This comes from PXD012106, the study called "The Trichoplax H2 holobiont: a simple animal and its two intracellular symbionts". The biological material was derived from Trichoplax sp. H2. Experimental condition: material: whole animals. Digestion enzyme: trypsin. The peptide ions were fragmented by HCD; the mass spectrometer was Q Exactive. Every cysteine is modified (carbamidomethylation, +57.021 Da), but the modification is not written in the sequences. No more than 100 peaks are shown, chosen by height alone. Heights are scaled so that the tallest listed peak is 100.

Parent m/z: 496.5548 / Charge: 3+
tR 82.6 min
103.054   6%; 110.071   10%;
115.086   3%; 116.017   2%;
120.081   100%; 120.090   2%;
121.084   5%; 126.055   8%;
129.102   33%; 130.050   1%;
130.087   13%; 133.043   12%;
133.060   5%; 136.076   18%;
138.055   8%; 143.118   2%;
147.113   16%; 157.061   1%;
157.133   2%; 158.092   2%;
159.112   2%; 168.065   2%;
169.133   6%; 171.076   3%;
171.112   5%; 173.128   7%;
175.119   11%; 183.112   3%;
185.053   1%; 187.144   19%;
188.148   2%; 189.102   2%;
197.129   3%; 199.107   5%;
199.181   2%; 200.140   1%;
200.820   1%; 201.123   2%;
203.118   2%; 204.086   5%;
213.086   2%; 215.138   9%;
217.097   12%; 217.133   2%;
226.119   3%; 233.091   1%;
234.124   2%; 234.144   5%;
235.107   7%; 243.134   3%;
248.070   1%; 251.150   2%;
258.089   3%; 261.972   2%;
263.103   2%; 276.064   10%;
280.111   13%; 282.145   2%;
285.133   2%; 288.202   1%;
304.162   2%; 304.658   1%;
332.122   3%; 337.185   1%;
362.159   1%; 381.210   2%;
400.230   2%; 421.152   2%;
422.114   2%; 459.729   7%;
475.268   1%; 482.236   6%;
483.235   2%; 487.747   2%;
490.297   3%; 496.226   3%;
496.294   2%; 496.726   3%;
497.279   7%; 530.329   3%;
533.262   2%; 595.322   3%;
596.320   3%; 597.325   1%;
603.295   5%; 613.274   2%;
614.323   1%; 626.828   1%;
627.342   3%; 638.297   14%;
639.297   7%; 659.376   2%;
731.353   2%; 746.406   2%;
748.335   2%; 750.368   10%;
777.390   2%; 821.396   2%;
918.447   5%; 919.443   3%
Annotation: immonium F = 120.081, y(1)-H2O+ = 129.102, y(1)+ = 147.113, y(1)-NH3+ = 130.087, immonium C(cam) = 133.043, a(2)+ = 235.107, y(8)++ = 459.729, immonium F isotope = 121.084, y(8)+ = 918.447, y(2)+ = 234.144, y(4)+ = 490.297, y(8)+ isotope = 919.443, y(10)++ = 613.274, y(9)++ = 533.262, b(2)+ = 263.103, y(7)+ = 821.396
Interpretation: FDCFPDTDKQSK (confidence 99%)
Modifications: only the fixed ones
Molecular formula: C64H94N16O23S
Monoisotopic mass: 1486.6398 Da
Precursor mass error: +1.8 ppm
Share of listed intensity explained: 40%
Backbone bonds with an ion: 7 of 11
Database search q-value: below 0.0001
From protein: P-type domain-containing protein (TRIADDRAFT_56703, B3RWC6)
Neutral mass: 1486.643 Da
Stretches of unproven order: F1-D2, D6-D8, K9-Q10